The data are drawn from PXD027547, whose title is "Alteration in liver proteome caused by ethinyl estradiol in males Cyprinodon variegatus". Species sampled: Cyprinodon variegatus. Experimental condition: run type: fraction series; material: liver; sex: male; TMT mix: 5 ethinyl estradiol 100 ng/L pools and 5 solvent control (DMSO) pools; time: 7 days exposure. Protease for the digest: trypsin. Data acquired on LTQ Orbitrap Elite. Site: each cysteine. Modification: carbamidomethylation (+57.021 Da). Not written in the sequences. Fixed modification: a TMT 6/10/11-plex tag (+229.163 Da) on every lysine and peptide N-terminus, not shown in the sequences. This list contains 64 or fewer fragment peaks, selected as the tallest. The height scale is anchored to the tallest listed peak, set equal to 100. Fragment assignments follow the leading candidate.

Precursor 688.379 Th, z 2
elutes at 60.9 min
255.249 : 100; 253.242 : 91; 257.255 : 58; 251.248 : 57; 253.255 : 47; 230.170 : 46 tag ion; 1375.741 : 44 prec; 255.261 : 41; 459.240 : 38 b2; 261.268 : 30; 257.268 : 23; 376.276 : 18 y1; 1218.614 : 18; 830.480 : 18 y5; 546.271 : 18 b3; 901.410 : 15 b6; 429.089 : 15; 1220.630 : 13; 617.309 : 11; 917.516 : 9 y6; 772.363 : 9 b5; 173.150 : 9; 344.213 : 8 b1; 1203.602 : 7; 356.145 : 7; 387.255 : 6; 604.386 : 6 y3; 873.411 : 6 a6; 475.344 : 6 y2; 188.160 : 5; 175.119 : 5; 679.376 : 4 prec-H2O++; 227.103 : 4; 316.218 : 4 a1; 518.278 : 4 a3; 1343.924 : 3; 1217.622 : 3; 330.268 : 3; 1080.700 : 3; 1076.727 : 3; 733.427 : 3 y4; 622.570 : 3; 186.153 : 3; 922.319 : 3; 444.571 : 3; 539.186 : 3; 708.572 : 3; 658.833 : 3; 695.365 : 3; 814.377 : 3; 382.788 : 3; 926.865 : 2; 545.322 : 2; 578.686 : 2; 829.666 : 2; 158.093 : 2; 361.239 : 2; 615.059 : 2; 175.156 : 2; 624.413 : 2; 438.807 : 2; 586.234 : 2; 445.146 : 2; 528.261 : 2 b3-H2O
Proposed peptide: NDSPEEVK (99%)
Mods: only the fixed ones; Monoisotopic mass: 1374.7397 Da; Explained intensity: 29%; Bond coverage: 7 of 7; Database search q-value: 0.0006; Protein match: Stress-induced-phosphoprotein 1 (A0A3Q2DAR3); Protein positions: 479-486; Observed mass: 1374.743 Da